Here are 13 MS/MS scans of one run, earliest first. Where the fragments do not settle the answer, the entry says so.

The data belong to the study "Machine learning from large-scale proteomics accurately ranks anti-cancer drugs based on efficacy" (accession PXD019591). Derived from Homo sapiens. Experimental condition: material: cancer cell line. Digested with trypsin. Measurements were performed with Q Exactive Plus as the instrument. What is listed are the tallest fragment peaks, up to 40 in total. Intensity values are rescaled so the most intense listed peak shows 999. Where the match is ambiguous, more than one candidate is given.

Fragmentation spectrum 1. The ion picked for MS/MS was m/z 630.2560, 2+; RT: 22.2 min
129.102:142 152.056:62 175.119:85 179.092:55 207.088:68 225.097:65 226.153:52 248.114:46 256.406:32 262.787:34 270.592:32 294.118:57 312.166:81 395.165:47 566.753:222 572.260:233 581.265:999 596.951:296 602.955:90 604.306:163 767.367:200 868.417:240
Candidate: SHS[Phospho]TYSSTPGR 55%; else S[Phospho]HSTYSSTPGR 45%
Protein match: Nucleosome-remodeling factor subunit BPTF (BPTF, Q12830)
Residues: 196-206
Protein's organism: Homo sapiens
Peak identities (top candidate): 175.119 y(1); 207.088 b(2)-H2O; 225.097 b(2); 294.118 b(3)-H3PO4; 312.166 y(3)-NH3; 395.165 b(4)-H3PO4; 581.265 prec-H3PO4^2+; 604.306 y(6); 767.367 y(7); 868.417 y(8)

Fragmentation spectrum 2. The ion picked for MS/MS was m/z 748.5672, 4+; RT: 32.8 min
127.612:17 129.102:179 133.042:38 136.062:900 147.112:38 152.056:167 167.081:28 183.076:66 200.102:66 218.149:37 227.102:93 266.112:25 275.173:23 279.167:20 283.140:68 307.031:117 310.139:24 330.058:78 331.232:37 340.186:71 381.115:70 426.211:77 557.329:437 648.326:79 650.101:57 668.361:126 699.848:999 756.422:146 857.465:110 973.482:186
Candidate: AQT[Phospho]PENKPGHMEQDEDSC[Carbamidomethyl]TAQPELAK 85%
Modified residues: phosphorylation on T3 and carbamidomethylation on C18
Chemical formula: C118H188N35O50PS2
Calculated mass: 2990.2423 Da
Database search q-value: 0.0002
Protein match: Protein phosphatase Slingshot homolog 2 (SSH2, Q76I76)
Residues: 793-818
Protein's organism: Homo sapiens
Peak identities: 129.102 y(1)-H2O; 133.042 imm C(cam); 147.112 y(1); 183.076 b(2)-NH3; 200.102 b(2); 218.149 y(2); 279.167 y(5)^2+; 283.140 b(3)-H3PO4; 331.232 y(3); 340.186 int(PEL); 381.115 b(3); 557.329 y(5); 668.361 y(6)-NH3; 756.422 y(7); 857.465 y(8)

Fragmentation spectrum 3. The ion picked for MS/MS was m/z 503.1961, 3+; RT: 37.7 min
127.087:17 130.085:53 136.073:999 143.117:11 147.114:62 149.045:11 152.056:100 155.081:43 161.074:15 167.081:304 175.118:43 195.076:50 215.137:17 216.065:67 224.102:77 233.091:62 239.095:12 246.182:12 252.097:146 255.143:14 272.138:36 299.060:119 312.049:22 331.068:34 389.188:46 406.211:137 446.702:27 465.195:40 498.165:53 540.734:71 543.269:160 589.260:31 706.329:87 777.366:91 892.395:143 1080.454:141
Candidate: YS[Phospho]PGMDAYHC[Carbamidomethyl]VK 95%
Modified residues: phosphorylation on S2 and carbamidomethylation on C10
Chemical formula: C62H91N16O22PS2
Calculated mass: 1506.5673 Da
Protein match: Zinc finger protein Gfi-1b (GFI1B, Q5VTD9)
Residues: 156-167
Protein's organism: Homo sapiens
Peak identities: 127.087 int(PG-CO); 130.085 y(1)-NH3; 136.073 imm Y; 147.114 y(1); 155.081 int(PG); 233.091 b(2)-H3PO4; 246.182 y(2); 272.138 y(4)^2+; 331.068 b(2); 389.188 y(6)^2+; 406.211 y(3); 446.702 y(7)^2+; 540.734 y(9)^2+; 543.269 y(4); 589.260 y(10)^2+; 706.329 y(5); 777.366 y(6); 892.395 y(7); 1080.454 y(9)

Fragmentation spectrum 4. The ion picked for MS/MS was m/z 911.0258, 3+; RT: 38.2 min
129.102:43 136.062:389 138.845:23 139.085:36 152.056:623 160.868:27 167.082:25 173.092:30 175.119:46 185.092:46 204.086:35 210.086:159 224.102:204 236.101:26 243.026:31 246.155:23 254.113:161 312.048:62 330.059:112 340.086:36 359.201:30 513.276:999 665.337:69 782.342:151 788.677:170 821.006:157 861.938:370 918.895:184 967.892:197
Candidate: ATS[Phospho]PSSSVSGDFDDGHHSVST[Phospho]PGPSR 25%; else ATS[Phospho]PSSSVSGDFDDGHHS[Phospho]VSTPGPSR 15%; else ATS[Phospho]PSSSVSGDFDDGHHSVS[Phospho]TPGPSR 10%
Peak identities (top candidate): 173.092 b(2); 175.119 y(1); 340.086 b(3); 359.201 y(3); 513.276 y(5); 918.895 y(18)-H3PO4^2+; 967.892 y(18)^2+

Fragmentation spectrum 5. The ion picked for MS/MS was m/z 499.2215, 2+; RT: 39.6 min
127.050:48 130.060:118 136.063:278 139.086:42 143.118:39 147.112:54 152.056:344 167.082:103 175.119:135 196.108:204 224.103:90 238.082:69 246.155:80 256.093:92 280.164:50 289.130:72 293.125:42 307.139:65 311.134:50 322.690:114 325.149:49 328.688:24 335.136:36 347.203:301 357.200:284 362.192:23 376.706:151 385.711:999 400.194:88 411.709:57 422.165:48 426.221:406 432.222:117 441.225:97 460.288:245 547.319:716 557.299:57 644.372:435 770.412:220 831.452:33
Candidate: [Acetyl]-SGS[Phospho]PSLTAR 99%
Modified residues: acetylation on the N-terminus and phosphorylation on S3
Chemical formula: C37H65N12O18P
Calculated mass: 996.4277 Da
Protein match: Isoform 5 of RNA-binding protein 10 (RBM10, P98175-5)
Residues: 2-10
Protein's organism: Homo sapiens
Peak identities: 175.119 y(1); 246.155 y(2); 256.093 b(3)-H3PO4; 322.690 y(6)^2+; 347.203 y(3); 357.200 y(7)-H3PO4^2+; 385.711 y(8)-H3PO4^2+; 460.288 y(4); 547.319 y(5); 644.372 y(6); 770.412 y(8)-H3PO4

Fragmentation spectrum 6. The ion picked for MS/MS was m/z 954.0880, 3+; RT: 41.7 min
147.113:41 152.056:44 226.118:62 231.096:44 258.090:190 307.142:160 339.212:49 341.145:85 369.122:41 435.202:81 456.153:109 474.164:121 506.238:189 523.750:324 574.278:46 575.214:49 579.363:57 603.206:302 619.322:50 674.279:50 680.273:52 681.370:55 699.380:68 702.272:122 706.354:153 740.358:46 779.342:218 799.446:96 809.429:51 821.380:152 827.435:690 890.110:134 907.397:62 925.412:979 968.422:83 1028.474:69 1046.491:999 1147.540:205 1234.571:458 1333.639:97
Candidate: RIS[Phospho]SSSVQPC[Carbamidomethyl]SEEVSTPQDSLAQC[Carbamidomethyl]K 45%; else RISS[Phospho]SSVQPC[Carbamidomethyl]SEEVSTPQDSLAQC[Carbamidomethyl]K 30%; else RISSS[Phospho]SVQPC[Carbamidomethyl]SEEVSTPQDSLAQC[Carbamidomethyl]K 15%; else RISSSS[Phospho]VQPC[Carbamidomethyl]SEEVSTPQDSLAQC[Carbamidomethyl]K 5%
Protein match: Probable helicase with zinc finger domain (HELZ, P42694)
Residues: 1761-1785
Protein's organism: Homo sapiens
Peak identities (top candidate): 147.113 y(1); 226.118 int(QP); 258.090 int(PC[Carbamidomethyl]); 307.142 y(2); 339.212 b(3)-H3PO4; 341.145 int(PQD); 435.202 y(3); 474.164 int(PC[Carbamidomethyl]SE); 506.238 y(4); 523.750 y(9)^2+; 574.278 y(10)^2+; 603.206 int(PC[Carbamidomethyl]SEE); 619.322 y(5); 680.273 b(6)-H2O; 699.380 b(7)-H3PO4; 702.272 int(PC[Carbamidomethyl]SEEV); 706.354 y(6); 779.342 b(7)-H2O; 821.380 y(7); 827.435 b(8)-H3PO4; 907.397 b(8)-H2O; 925.412 b(8); 968.422 y(17)^2+; 1028.474 y(9)-H2O; 1046.491 y(9); 1147.540 y(10); 1234.571 y(11); 1333.639 y(12)

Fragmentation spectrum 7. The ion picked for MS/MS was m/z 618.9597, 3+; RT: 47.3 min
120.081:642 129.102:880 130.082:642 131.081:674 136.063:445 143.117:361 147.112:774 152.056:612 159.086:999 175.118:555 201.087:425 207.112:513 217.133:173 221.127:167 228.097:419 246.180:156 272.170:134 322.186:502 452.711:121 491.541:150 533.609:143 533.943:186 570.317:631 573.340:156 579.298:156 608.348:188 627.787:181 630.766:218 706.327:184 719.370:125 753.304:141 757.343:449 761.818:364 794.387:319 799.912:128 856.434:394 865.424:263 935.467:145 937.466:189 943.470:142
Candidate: SAS[Phospho]ATSLTLSHC[Carbamidomethyl]VDVVK 55%; else SASATS[Phospho]LTLSHC[Carbamidomethyl]VDVVK 25%; else SASAT[Phospho]SLTLSHC[Carbamidomethyl]VDVVK 10%; else S[Phospho]ASATSLTLSHC[Carbamidomethyl]VDVVK 5%
Protein match: Protein Atg16l2 (ATG16L2, Q8NAA4)
Residues: 276-292
Protein's organism: Homo sapiens
Peak identities (top candidate): 129.102 y(1)-H2O; 131.081 a(2); 147.112 y(1); 228.097 b(3)-H3PO4; 246.180 y(2); 579.298 y(10)^2+; 719.370 y(6); 799.912 y(15)-H3PO4^2+; 856.434 y(7); 943.470 y(8)

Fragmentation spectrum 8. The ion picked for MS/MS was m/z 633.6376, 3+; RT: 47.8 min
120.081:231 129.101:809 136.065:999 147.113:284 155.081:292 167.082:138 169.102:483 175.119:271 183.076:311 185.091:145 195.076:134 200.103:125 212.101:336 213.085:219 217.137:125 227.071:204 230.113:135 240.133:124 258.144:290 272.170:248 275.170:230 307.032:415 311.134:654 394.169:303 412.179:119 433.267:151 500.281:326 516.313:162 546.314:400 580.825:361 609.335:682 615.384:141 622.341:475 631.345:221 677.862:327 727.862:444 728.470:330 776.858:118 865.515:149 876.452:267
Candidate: [Gln->pyro-Glu]-QAQTQTS[Phospho]PEHLVLQQK 98%
Modified residues: cyclisation to pyroglutamate on the N-terminus and phosphorylation on S7
Chemical formula: C78H128N23O30P
Calculated mass: 1897.8935 Da
Protein match: Cip1-interacting zinc finger protein (CIZ1, Q9ULV3)
Residues: 344-359
Protein's organism: Homo sapiens
Peak identities: 129.101 y(1)-H2O; 147.113 y(1); 155.081 a(2); 183.076 b(2); 258.144 y(2)-NH3; 275.170 y(2); 311.134 b(3); 394.169 b(4)-H2O; 412.179 b(4); 433.267 y(7)^2+; 516.313 y(4); 546.314 y(9)^2+; 580.825 y(10)-H3PO4^2+; 615.384 y(5); 631.345 y(11)-H3PO4^2+; 728.470 y(6); 865.515 y(7)

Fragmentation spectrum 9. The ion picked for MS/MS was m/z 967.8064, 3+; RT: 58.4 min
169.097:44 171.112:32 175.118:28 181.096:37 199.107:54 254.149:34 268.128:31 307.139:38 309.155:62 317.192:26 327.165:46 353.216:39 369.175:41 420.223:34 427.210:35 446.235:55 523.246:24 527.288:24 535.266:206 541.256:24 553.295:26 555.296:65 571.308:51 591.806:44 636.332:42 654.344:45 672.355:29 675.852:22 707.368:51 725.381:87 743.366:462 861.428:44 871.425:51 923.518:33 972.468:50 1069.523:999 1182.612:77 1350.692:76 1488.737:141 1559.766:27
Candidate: TAPTSTIAPGVVMASS[Phospho]PALPTQPAEEAAR 70%; else TAPTSTIAPGVVMAS[Phospho]SPALPTQPAEEAAR 20%
Protein match: Cyclic AMP-responsive element-binding protein 1 (CREB1, P16220)
Residues: 242-270
Protein's organism: Homo sapiens
Peak identities (top candidate): 169.097 int(AP); 171.112 int(PT-CO); 175.118 y(1); 181.096 int(PT-H2O); 199.107 int(PT); 254.149 int(PGV); 309.155 int(PTQ-H2O); 317.192 y(3); 327.165 int(PTQ); 353.216 int(PGVV); 427.210 y(8)-H2O^2+; 446.235 y(4); 535.266 y(10)^2+; 541.256 b(6)-H2O; 555.296 int(PGVVMA); 571.308 int(PTSTIA); 591.806 y(11)^2+; 654.344 b(7)-H2O; 672.355 b(7); 675.852 y(13)^2+; 725.381 b(8)-H2O; 743.366 y(7); 871.425 y(8); 972.468 y(9); 1069.523 y(10); 1182.612 y(11); 1350.692 y(13)

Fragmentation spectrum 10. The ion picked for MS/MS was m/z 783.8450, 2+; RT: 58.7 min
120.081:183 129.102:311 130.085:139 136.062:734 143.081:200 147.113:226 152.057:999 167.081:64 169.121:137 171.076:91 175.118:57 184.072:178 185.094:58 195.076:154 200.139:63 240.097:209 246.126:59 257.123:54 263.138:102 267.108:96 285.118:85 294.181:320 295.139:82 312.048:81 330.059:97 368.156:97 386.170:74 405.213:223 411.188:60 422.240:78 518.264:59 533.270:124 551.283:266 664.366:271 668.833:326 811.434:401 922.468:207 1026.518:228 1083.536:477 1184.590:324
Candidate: GGS[Phospho]TTGSQFLEQFK 90%; else GGST[Phospho]TGSQFLEQFK 10%
Modified residues: phosphorylation on S3
Chemical formula: C65H100N17O26P
Calculated mass: 1565.6763 Da
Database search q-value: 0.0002
Protein match: Ubiquitin-associated protein 2-like (UBAP2L, Q14157)
Residues: 354-367
Protein's organism: Homo sapiens
Peak identities (top candidate): 120.081 imm F; 129.102 y(1)-H2O; 130.085 y(1)-NH3; 147.113 y(1); 184.072 b(3)-H3PO4; 285.118 b(4)-H3PO4; 294.181 y(2); 386.170 b(5)-H3PO4; 405.213 y(3)-NH3; 422.240 y(3); 518.264 int(QFLE); 533.270 y(4)-H2O; 551.283 y(4); 664.366 y(5); 811.434 y(6); 922.468 y(7)-NH3; 1026.518 y(8); 1083.536 y(9); 1184.590 y(10)

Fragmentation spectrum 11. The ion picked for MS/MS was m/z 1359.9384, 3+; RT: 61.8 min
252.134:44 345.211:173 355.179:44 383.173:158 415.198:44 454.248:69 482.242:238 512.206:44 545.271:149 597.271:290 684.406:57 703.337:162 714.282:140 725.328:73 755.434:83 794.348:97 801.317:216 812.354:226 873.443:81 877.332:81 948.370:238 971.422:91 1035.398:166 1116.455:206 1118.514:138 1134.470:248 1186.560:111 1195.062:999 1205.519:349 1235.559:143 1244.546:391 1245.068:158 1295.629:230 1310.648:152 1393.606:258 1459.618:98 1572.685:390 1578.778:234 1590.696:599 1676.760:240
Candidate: HSSEESGYASVAGQSLPGPMVDQSPSVSTSFGLSAMS[Phospho]PTK 90%
Modified residues: phosphorylation on S37
Chemical formula: C169H266N45O66PS2
Calculated mass: 4076.8021 Da
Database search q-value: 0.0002
Protein match: Zinc finger and BTB domain-containing protein 16 (ZBTB16, Q05516)
Residues: 161-200
Protein's organism: Homo sapiens
Peak identities: 252.134 int(PGP); 345.211 y(3); 383.173 int(PGPM); 482.242 int(PGPMV); 512.206 y(4); 545.271 y(5)-H3PO4; 597.271 int(PGPMVD); 703.337 y(7)-H3PO4; 714.282 b(7); 801.317 y(7); 873.443 y(9)-H3PO4; 877.332 b(8); 948.370 b(9); 971.422 y(9); 1035.398 b(10); 1116.455 b(11)-H2O; 1118.514 y(10); 1134.470 b(11); 1205.519 b(12); 1235.559 y(24)-H2O^2+; 1244.546 y(24)^2+; 1295.629 y(13)-H3PO4; 1393.606 y(13); 1459.618 b(15)-H2O; 1572.685 b(16)-H2O; 1578.778 y(16)-H3PO4; 1590.696 b(16); 1676.760 y(16)

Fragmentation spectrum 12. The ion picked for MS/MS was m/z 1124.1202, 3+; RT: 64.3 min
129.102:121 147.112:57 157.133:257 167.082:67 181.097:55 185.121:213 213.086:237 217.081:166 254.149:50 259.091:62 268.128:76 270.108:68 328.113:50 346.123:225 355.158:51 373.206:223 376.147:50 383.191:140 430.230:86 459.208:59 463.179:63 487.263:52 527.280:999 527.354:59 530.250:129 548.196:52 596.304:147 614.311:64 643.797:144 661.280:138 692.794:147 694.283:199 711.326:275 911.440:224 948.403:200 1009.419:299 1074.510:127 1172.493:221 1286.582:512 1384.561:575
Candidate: ALSEEMADTLEEGSAS[Phospho]PTSPDYSLDS[Phospho]PGPEK 65%; else ALSEEMADTLEEGS[Phospho]ASPTSPDYSLDS[Phospho]PGPEK 15%; else ALSEEMADTLEEGSASPTS[Phospho]PDYSLDS[Phospho]PGPEK 5%
Protein match: SAM and SH3 domain-containing protein 3 (SASH3, O75995)
Residues: 95-125
Protein's organism: Homo sapiens
Peak identities (top candidate): 129.102 y(1)-H2O; 147.112 y(1); 157.133 a(2); 213.086 int(PD); 217.081 int(SE); 254.149 b(3)-H2O; 259.091 int(EE); 328.113 int(SEE-H2O); 346.123 int(SEE); 373.206 y(3); 383.191 b(4)-H2O; 430.230 y(4); 459.208 int(LSEE); 463.179 int(SPDY); 527.280 y(5); 530.250 b(5); 596.304 y(6)-H3PO4; 643.797 y(12)-H3PO4^2+; 661.280 b(6); 692.794 y(12)^2+; 694.283 y(6); 711.326 y(7)-H3PO4; 911.440 y(9)-H3PO4; 948.403 b(9); 1009.419 y(9); 1074.510 y(10)-H3PO4; 1172.493 y(10); 1286.582 y(12)-H3PO4; 1384.561 y(12)

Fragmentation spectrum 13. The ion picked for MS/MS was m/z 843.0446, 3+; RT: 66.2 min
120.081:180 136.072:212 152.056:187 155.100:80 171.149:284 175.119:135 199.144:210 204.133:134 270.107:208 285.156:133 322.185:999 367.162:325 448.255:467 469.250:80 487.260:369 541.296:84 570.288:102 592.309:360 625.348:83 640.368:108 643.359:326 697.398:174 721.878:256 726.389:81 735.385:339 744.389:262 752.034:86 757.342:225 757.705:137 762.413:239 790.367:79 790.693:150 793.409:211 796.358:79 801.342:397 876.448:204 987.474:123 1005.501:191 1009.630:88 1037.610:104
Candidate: SLDS[Phospho]PTSSPDLGDGLENGLGSPFGK 40%; else SLDSPTSS[Phospho]PDLGDGLENGLGSPFGK 20%; else S[Phospho]LDSPTSSPDLGDGLENGLGSPFGK 20%; else SLDSPTS[Phospho]SPDLGDGLENGLGSPFGK 5%
Protein match: Isoform 2 of GEM-interacting protein (GMIP, Q9P107-2)
Residues: 434-458
Protein's organism: Homo sapiens
Peak identities (top candidate): 120.081 imm F; 204.133 y(2); 285.156 int(NGL); 448.255 y(4); 592.309 y(6); 721.878 y(15)-H2O^2+; 757.342 b(8)-H3PO4; 762.413 y(8); 876.448 y(9); 987.474 y(10)-H2O; 1005.501 y(10)